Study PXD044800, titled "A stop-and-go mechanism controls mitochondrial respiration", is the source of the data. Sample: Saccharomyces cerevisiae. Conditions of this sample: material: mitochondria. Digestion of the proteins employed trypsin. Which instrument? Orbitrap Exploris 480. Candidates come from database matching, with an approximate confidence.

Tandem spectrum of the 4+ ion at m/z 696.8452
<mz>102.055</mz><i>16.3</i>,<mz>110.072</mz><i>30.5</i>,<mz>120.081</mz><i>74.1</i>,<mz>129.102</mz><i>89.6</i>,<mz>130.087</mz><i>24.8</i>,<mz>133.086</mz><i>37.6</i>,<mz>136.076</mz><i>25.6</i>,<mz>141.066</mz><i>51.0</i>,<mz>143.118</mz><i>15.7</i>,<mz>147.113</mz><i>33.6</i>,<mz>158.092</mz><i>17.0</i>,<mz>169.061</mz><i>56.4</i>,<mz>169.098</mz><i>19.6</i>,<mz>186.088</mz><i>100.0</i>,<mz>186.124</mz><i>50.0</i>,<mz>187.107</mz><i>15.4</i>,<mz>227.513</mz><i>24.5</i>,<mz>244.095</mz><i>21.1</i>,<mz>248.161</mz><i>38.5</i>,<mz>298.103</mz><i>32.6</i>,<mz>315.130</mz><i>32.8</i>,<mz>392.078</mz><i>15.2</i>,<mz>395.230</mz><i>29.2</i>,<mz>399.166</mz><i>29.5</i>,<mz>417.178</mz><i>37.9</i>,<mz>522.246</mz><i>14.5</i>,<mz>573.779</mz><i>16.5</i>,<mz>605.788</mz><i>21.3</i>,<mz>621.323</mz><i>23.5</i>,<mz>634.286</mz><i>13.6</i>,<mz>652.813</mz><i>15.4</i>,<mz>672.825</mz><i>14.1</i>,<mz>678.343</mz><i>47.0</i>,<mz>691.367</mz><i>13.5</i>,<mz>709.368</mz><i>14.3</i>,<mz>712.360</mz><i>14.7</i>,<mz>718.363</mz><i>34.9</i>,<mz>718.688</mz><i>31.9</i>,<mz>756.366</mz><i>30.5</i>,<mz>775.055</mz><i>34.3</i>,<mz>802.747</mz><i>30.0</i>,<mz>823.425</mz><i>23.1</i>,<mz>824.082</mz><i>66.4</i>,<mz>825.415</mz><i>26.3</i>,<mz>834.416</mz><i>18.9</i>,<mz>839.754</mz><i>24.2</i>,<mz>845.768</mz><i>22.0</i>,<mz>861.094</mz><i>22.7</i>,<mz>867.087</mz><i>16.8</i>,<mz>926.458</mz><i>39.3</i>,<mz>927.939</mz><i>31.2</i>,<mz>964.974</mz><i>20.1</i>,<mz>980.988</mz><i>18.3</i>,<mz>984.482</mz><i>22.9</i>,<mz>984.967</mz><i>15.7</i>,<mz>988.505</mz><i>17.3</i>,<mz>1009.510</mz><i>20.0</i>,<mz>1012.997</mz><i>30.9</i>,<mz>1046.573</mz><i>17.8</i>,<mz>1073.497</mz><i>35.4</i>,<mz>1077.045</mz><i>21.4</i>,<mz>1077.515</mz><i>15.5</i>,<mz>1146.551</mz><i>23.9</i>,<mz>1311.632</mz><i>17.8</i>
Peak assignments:
y1	147.113
y2	248.161
y3	395.230
y5	621.323
y6	678.343
y7	825.415
y8	926.458
y9	1073.497
y10^2	605.788
y13^2	756.366
y16^2	927.939
y17^2	984.482
y18^2	1077.045
y18^3	718.363
y20^3	775.055
y21^3	824.082
y22^3	867.087
b2	186.088
b3	315.130
y1-H2O	129.102
y1-NH3	130.087
b2-NH3	169.061
b3-NH3	298.103
a2	158.092
internal VS-H2O	169.098
internal VS	187.107
internal NE	244.095
imm(E)	102.055
imm(H)	110.072
imm(F)	120.081
Candidate peptides:
- ANEFGIK[Carbamidomethyl]LEDVSITHM[Oxidation]TFGPEFTK - 0.70
Measured neutral mass: 2783.352 Da